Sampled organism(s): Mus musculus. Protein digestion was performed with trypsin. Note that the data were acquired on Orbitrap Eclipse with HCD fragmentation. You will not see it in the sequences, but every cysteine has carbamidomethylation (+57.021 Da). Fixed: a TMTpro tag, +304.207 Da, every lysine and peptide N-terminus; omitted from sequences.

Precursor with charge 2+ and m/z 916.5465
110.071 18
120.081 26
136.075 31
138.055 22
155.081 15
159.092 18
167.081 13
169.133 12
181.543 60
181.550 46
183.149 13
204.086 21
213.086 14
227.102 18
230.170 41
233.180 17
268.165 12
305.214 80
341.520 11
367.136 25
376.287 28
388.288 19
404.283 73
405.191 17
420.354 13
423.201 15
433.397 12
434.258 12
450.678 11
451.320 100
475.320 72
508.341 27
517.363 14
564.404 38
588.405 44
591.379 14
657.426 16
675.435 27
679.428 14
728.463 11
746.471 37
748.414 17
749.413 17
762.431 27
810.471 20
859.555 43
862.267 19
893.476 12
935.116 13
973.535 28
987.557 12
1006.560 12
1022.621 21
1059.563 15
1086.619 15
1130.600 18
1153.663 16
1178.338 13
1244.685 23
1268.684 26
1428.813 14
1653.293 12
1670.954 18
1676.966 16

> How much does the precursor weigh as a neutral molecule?
A neutral mass of 1831.078 Da follows from (m/z − 1.00728) × 2.

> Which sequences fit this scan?
VAISAIYMDLK
Conf.: near certain

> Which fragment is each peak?
451.320 y1
305.214 tag ion
404.283 b1
475.320 b2
588.405 b3
859.555 b6
564.404 y2
746.471 b5
136.075 Y immonium
973.535 y5
376.287 a1
675.435 b4
1268.684 b9
1244.685 y8
1022.621 b7
810.471 y4
657.426 b4-H2O
1153.663 b8
1086.619 y6
1428.813 y10
679.428 y3
728.463 b5-H2O